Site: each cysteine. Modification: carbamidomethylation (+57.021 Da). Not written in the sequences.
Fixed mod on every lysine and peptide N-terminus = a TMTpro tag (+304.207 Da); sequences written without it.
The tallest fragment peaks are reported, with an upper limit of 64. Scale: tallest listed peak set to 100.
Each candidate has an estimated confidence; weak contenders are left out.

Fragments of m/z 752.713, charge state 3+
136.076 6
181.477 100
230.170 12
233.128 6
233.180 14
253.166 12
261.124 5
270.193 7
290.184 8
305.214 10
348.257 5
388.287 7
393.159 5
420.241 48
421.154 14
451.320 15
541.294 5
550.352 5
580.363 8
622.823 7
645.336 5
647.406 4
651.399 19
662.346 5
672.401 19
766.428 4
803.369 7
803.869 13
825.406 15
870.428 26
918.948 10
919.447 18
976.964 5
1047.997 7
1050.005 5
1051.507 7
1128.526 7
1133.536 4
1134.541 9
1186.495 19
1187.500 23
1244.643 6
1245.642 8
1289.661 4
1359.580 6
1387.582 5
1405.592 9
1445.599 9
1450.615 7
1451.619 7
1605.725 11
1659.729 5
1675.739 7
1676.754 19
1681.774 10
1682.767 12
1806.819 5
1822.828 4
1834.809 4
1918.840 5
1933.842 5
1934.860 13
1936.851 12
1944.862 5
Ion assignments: 451.320 [y(1)]; 580.363 [y(2)]; 651.399 [y(3)]; 766.428 [y(4)]; 918.948 [y(11)^2]; 420.241 [b(1)]; 1605.725 [b(9)]; 803.369 [b(9)^2]; 672.401 [b(3)-NH3]; 1659.729 [b(10)-NH3]; 421.154 [internal PYC]; 136.076 [imm(Y)]; 305.214 [whole tag]; 803.869 [b(9)^2 M+1]; 919.447 [y(11)^2 M+1]
Proposed sequence: DIRPYCYW[+31.9898]DAEK (confidence 0.35); else other (confidence 0.65)
Precursor neutral mass: 2255.117 Da

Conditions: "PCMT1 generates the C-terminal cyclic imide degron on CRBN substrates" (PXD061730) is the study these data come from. Organisms in this study: Homo sapiens and Mus musculus. Conditions of this sample: run type: fraction series; material: hippocampus; tmt channels: wild type and Crbn knockout mice (4 each); fraction: 10. The peptides come from proteins digested with trypsin. MS instrument: Orbitrap Eclipse | fragmentation: HCD.